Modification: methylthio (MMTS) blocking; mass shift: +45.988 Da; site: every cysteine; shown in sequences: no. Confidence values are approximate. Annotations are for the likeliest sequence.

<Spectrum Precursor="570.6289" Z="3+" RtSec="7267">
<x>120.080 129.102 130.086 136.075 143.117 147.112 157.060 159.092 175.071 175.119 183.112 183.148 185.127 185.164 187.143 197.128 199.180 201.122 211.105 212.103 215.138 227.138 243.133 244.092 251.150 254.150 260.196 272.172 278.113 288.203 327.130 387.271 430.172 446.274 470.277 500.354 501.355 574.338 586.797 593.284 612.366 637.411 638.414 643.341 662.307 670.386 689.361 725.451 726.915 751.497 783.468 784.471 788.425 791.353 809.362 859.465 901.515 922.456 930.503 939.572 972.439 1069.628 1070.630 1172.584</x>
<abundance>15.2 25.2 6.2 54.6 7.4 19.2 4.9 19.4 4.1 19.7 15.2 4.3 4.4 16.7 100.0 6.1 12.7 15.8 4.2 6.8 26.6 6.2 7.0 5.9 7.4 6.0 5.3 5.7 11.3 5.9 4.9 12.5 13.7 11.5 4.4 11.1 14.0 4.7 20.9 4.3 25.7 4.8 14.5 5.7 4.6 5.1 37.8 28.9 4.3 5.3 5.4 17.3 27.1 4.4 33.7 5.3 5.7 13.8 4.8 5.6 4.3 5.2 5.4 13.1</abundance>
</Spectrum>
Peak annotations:
- y1-H2O, 129.10
- y1-NH3, 130.09
- imm(Y), 136.08
- y1, 147.11
- imm(W), 159.09
- b2-NH3, 183.11
- y2, 260.20
- int. NEW, 430.17
- y3, 446.27
- b5, 593.28
- b6-H2O, 662.31
- y5, 689.36
- y6, 788.43
- b7-H2O, 791.35
- b7, 809.36
- y7, 901.52
- b8, 922.46
Proposed sequence: KAEYTSELVNEWIK
Estimated probability: 0.99
Mods: none | Chemical formula: C78H120N18O25 | From protein: Ribosome quality control complex subunit 2 (RQC2, Q12532) | Location: 173-186 | Observed mass: 1708.865 Da

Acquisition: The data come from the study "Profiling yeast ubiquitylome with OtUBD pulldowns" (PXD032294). This sample is of Saccharomyces cerevisiae origin. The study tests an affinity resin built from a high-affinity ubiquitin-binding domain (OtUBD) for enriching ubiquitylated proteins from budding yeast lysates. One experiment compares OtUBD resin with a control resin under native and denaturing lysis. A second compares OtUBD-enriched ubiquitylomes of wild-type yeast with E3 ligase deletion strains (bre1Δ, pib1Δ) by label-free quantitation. Sample details: material: whole cell lysate, affinity pulldown eluate; medium: YPD; time: mid-exponential phase. The enzyme used for digestion was trypsin. Acquired on Q Exactive.